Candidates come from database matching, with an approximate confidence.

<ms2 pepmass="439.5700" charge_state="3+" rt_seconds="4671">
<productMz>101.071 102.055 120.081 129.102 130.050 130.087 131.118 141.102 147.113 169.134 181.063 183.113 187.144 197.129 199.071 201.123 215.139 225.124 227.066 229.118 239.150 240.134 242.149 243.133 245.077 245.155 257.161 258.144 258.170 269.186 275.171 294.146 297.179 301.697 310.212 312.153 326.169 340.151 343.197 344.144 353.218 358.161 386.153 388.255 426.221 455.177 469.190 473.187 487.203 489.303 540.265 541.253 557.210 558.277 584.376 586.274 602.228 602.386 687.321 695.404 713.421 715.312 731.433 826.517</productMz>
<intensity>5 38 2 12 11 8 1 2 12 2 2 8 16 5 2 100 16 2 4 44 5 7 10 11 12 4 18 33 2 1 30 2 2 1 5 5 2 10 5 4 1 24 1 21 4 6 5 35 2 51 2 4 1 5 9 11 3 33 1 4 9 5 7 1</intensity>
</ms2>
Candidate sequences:
- DLEDLELTIQK: near certain, 99%
Intensity explained: 87%; Backbone bonds with an ion: 9 of 10; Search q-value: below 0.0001; Observed mass: 1315.688 Da; Order taken from the database: D1-L2
Matched peaks: 101.071 imm. Q, 102.055 imm. E, 129.102 y1-H2O, 130.087 y1-NH3, 147.113 y1, 187.144 int LT-CO, 197.129 int LT-H2O, 201.123 a2, 215.139 int LT, 225.124 int LE-H2O, 227.066 int ED-H2O, 229.118 b2, 242.149 int IQ, 243.133 int LE, 245.077 int ED, 245.155 y4(2+), 257.161 y2-H2O, 258.144 y2-NH3, 275.171 y2, 301.697 y5(2+), 340.151 b3-H2O, 343.197 int TIQ, 358.161 b3, 388.255 y3, 455.177 b4-H2O, 473.187 b4, 487.203 int EDLE, 489.303 y4, 558.277 a5, 584.376 y5-H2O, 586.274 b5, 602.386 y5, 687.321 a6, 713.421 y6-H2O, 715.312 b6, 731.433 y6

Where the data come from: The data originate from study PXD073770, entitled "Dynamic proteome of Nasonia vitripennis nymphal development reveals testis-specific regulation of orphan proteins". The sample originates from Nasonia vitripennis. The proteins were cleaved with trypsin. The instrument used was Q Exactive HF.